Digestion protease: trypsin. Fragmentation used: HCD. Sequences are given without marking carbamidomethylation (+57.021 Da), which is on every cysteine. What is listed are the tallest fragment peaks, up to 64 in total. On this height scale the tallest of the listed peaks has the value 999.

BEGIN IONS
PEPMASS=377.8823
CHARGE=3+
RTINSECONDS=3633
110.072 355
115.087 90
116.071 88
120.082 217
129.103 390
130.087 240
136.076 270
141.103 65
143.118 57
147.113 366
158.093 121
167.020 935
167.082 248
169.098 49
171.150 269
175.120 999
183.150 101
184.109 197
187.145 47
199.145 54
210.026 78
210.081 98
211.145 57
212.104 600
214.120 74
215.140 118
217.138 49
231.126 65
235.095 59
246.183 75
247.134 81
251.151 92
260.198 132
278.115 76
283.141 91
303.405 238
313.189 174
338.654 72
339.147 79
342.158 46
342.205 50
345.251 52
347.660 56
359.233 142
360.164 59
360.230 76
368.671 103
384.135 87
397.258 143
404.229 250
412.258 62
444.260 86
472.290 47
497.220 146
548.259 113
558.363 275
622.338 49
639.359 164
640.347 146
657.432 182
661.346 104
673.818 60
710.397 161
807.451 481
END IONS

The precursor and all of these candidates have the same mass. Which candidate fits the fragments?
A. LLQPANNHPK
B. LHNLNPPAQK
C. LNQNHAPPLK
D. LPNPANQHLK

Option D. A count of matched b and y ions gives 1 for A, 2 for B, 2 for C and 8 for D.

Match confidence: 99%
Fragment ions: 147.11 (y1) | 260.20 (y2) | 397.26 (y3) | 639.36 (y5) | 710.40 (y6) | 807.45 (y7) | 404.23 (y7²⁺) | 211.15 (b2) | 129.10 (y1-H2O) | 130.09 (y1-NH3) | 622.34 (y5-NH3) | 183.15 (a2) | 283.14 (internal-NPA) | 548.26 (internal-PANQH) | 661.35 (internal-PANQHL) | 110.07 (imm. H)